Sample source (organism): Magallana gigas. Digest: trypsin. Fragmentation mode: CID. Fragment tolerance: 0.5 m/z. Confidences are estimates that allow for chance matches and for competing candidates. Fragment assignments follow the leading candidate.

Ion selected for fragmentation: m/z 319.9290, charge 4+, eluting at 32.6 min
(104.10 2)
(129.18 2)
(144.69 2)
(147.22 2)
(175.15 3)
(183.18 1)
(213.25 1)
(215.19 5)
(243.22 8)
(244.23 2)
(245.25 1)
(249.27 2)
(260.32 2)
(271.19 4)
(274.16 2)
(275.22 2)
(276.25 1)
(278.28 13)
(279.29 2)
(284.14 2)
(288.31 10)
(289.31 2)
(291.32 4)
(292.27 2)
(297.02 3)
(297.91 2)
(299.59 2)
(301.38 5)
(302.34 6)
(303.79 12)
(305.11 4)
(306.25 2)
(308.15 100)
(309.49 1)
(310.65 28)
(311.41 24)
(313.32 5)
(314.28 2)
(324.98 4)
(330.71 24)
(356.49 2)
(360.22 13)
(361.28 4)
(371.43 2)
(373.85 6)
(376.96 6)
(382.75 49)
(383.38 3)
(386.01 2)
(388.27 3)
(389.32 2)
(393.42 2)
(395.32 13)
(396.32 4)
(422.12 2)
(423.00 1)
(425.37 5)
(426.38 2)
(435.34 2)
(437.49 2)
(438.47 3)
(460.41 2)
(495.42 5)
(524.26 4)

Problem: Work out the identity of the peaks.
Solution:
175.15 → y1 +R
425.37 → y3 +HL
260.32 → a2
288.31 → y2 or b2
330.71 → y8^3 or b8^3
382.75 → y6^2 or y9^3
426.38 → y3+i

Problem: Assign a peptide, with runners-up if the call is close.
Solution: MRPQEPIHLR (0.95)

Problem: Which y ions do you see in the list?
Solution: y1 and y3.

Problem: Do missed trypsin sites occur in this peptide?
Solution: No site was missed.

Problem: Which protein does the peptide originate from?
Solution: phosphatidylinositol-3,5-bisphosphate 3-phosphatase (A0A8W8LHR9), residues 585 to 594; number of other genes with the same peptide: 3.

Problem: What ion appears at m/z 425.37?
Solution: The signal at m/z 425.37 is annotated y3: the last 3 residues (HLR), charge 1+.